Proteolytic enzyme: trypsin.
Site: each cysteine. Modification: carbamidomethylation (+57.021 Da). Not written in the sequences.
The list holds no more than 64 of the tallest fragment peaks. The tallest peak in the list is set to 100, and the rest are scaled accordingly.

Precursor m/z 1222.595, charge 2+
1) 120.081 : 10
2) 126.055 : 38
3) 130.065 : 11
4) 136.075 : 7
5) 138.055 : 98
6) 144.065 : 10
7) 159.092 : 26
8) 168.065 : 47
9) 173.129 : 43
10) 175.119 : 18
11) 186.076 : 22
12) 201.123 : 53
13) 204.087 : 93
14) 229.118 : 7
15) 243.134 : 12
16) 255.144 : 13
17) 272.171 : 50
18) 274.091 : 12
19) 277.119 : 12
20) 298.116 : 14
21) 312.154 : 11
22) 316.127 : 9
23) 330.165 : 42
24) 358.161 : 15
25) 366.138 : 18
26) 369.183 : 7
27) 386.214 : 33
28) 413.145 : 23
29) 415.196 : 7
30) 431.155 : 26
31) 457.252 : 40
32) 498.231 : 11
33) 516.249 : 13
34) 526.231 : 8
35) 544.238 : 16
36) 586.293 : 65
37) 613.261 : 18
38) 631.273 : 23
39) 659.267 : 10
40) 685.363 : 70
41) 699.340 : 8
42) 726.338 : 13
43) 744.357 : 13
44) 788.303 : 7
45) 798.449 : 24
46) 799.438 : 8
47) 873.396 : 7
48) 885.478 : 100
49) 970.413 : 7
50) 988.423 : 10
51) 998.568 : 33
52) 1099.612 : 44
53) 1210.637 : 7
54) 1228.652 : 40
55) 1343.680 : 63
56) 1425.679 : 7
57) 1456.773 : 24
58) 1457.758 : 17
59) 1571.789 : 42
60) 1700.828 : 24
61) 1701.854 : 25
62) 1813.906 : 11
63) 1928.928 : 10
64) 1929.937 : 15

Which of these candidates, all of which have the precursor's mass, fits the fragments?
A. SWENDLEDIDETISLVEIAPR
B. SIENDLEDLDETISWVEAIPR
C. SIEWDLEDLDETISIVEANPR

Best fit: C

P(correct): 0.99
Fragment matches:
m/z 159.092: imm. W
m/z 173.129: a2
m/z 175.119: y1
m/z 201.123: b2
m/z 229.118: DL internal
m/z 243.134: IE internal
m/z 255.144: y2-NH3
m/z 272.171: y2
m/z 298.116: EW-H2O internal
m/z 312.154: b3-H2O
m/z 316.127: EW internal
m/z 330.165: b3
m/z 358.161: DLE internal
m/z 369.183: y3-NH3
m/z 386.214: y3
m/z 413.145: EWD-H2O internal
m/z 415.196: WDL internal
m/z 431.155: EWD internal
m/z 457.252: y4
m/z 498.231: b4-H2O
m/z 516.249: b4
m/z 544.238: IEWD internal
m/z 586.293: y5
m/z 613.261: b5-H2O
m/z 631.273: b5
m/z 685.363: y6
m/z 726.338: b6-H2O
m/z 744.357: b6
m/z 798.449: y7
m/z 873.396: b7
m/z 885.478: y8
m/z 970.413: b8-H2O
m/z 988.423: b8
m/z 998.568: y9
m/z 1099.612: y10
m/z 1210.637: y11-H2O
m/z 1228.652: y11
m/z 1343.680: y12
m/z 1456.773: y13
m/z 1571.789: y14
m/z 1700.828: y15
m/z 1813.906: y16
m/z 1928.928: y17
m/z 1929.937: y17 M+1